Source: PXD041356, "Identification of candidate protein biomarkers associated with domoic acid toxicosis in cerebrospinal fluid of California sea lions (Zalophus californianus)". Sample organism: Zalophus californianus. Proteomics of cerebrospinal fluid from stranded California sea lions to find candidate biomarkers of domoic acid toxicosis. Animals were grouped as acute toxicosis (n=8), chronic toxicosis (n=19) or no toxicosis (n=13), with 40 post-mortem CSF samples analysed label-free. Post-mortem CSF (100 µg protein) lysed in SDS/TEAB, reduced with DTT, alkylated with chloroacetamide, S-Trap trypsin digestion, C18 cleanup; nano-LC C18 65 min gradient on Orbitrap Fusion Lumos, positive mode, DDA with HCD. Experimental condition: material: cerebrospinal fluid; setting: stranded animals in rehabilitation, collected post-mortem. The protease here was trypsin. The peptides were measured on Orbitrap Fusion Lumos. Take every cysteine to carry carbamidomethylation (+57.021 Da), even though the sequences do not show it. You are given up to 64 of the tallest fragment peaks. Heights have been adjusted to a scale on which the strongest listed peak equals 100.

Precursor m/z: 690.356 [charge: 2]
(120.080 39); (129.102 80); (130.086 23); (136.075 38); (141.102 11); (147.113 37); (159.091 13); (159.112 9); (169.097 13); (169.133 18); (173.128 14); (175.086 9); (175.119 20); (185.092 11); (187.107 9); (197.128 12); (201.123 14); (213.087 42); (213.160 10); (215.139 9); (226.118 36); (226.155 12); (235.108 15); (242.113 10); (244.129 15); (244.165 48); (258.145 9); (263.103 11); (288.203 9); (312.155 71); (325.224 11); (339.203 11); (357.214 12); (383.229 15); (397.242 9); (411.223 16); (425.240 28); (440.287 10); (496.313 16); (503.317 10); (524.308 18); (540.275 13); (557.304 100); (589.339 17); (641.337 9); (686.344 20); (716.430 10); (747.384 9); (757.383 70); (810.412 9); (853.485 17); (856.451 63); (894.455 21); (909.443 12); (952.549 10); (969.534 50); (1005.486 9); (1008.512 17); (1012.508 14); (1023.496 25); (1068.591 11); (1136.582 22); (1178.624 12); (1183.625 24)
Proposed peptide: DKLEFEDGSVLK
Estimated probability: 0.95
Modified residues: none; Formula: C61H98N14O22; Calculated mass: 1378.6980 Da; Explained intensity: 25%; Backbone bonds with an ion: 6 of 11; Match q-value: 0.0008; Observed mass: 1378.697 Da; Stretches of unproven order: D1-K2, E6-D7, G8-L11
Assignments:
y1-H2O 129.102
imm. F 120.080
y1 147.113
b2-H2O 226.118
y9 1023.496
y1-NH3 130.086
y10 1136.582
y8 894.455
b2 244.129
b3 357.214
b3-H2O 339.203
y5 503.317
y7 747.384
y9-H2O 1005.486